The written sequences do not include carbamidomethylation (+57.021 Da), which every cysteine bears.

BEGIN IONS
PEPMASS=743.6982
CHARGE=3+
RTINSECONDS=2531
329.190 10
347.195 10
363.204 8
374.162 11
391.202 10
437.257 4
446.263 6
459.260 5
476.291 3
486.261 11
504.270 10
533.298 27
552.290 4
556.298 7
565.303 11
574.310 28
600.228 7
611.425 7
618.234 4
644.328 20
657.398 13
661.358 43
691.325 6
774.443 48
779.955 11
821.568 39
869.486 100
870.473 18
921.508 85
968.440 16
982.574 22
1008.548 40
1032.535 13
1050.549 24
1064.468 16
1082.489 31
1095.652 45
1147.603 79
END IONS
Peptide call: FGIFSGTEENPEFIQSVEAK, probability 99%
Theoretical neutral mass: 2228.0637 Da
Explained intensity: 55%
Backbone bonds with an ion: 10 of 19
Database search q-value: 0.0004
From protein: Rhodanese-like domain-containing protein 14, chloroplastic (At4g27700, Q94A65)
Species: Arabidopsis thaliana
Observed mass: 2228.073 Da
Cleavage: one end was not made by the enzyme
Annotation: 329.19: y3-18, 347.20: y3, 446.26: y4, 533.30: y5, 552.29: b5, 565.30: y10-18^2, 574.31: y10^2, 644.33: y6-17, 661.36: y6, 774.44: y7, 921.51: y8, 968.44: b9, 1032.54: y9-18, 1050.55: y9, 1064.47: b10-18, 1082.49: b10, 1147.60: y10

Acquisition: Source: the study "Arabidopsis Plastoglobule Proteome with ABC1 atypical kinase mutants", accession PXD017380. The sample analysed here came from Arabidopsis thaliana. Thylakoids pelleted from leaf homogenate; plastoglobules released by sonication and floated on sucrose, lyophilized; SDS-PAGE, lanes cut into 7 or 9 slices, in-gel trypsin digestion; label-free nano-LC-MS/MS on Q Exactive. Conditions of this sample: strain: Col-0; time: 2.5 weeks growth; medium: soil, 16 hour photoperiod. Proteins were subjected to digestion with trypsin. Instrument = Q Exactive.